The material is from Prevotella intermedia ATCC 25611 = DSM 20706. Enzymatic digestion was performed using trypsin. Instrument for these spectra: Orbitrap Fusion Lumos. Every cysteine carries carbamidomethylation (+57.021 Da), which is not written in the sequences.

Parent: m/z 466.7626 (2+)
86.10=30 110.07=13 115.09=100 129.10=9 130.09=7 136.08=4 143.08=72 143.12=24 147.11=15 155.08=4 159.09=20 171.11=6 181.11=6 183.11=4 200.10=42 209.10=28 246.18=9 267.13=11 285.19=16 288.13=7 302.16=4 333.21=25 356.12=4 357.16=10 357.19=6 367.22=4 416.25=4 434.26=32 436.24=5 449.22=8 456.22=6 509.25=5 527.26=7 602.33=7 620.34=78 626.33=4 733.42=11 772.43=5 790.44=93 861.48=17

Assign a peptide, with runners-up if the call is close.
AAGLWTSVK
Confidence: 0.99

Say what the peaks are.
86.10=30 [immonium L/I] 110.07=13 [?] 115.09=100 [a(2)] 129.10=9 [y(1)-H2O] 130.09=7 [y(1)-NH3] 136.08=4 [?] 143.08=72 [b(2)] 143.12=24 [internal GL-CO] 147.11=15 [y(1)] 155.08=4 [?] 159.09=20 [immonium W] 171.11=6 [internal GL] 181.11=6 [?] 183.11=4 [?] 200.10=42 [b(3)] 209.10=28 [?] 246.18=9 [y(2)] 267.13=11 [?] 285.19=16 [?] 288.13=7 [internal WT] 302.16=4 [y(5)-NH3(2+)] 333.21=25 [y(3)] 356.12=4 [?] 357.16=10 [?] 357.19=6 [internal GLW] 367.22=4 [y(6)(2+)] 416.25=4 [y(4)-H2O] 434.26=32 [y(4)] 436.24=5 [?] 449.22=8 [?] 456.22=6 [?] 509.25=5 [?] 527.26=7 [?] 602.33=7 [y(5)-H2O] 620.34=78 [y(5)] 626.33=4 [?] 733.42=11 [y(6)] 772.43=5 [y(7)-H2O] 790.44=93 [y(7)] 861.48=17 [y(8)]

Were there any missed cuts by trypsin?
Missed sites: 0.